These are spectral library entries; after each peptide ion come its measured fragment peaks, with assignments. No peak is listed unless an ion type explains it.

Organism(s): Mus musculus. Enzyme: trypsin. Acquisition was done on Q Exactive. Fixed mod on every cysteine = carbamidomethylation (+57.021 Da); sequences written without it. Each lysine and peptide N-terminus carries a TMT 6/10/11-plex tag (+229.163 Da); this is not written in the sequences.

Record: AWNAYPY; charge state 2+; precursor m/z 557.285
- 136.076, 436 [immonium Y]
- 159.092, 14 [immonium W]
- 182.081, 15 [y1+]
- 230.171, 144 [whole tag]
- 261.124, 15 [y2-H2O+]
- 273.212, 21 [a1+]
- 279.134, 999 [y2+]
- 301.208, 143 [b1+]
- 442.199, 13 [y3+]
- 459.294, 27 [a2+]
- 487.289, 82 [b2+]
- 573.338, 42 [a3+]
- 601.330, 510 [b3+]
- 644.373, 205 [a4+]
- 654.363, 27 [b4-H2O+]
- 672.367, 856 [b4+]
- 807.435, 227 [a5+]
- 835.432, 248 [b5+]
Assignment confidence: 0.99

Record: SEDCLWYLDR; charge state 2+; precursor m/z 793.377
- 136.076, 195 [immonium Y]
- 157.109, 118 [y1-H2O+]
- 158.092, 89 [y1-NH3+]
- 159.092, 203 [immonium W]
- 175.119, 999 [y1+]
- 230.169, 551 [whole tag]
- 290.143, 123 [y2+]
- 446.242, 172 [b2+]
- 561.272, 545 [b3+]
- 721.299, 281 [b4+]
- 784.365, 163 [prec-H2O++]
- 834.389, 404 [b5+]
- 1020.453, 309 [b6+]
- 1025.478, 272 [y7+]
- 1183.512, 130 [b7+]
- 1184.515, 139 [b7+ isotope]
- 1411.621, 213 [b9+]
Assignment confidence: 0.99

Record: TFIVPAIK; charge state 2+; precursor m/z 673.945
- 120.081, 184 [immonium F]
- 169.098, 35 [internal PA]
- 230.170, 556 [whole tag]
- 303.223, 39 [a1+]
- 331.217, 205 [b1+]
- 376.276, 414 [y1+]
- 450.293, 64 [a2+]
- 478.288, 278 [b2+]
- 489.362, 98 [y2+]
- 560.401, 48 [y3+]
- 563.378, 90 [a3+]
- 591.370, 614 [b3+]
- 657.450, 999 [y4+]
- 662.444, 53 [a4+]
- 664.939, 71 [prec-H2O++]
- 690.440, 706 [b4+]
- 756.516, 291 [y5+]
- 869.606, 73 [y6+]
- 1016.672, 60 [y7+]
Assignment confidence: 0.99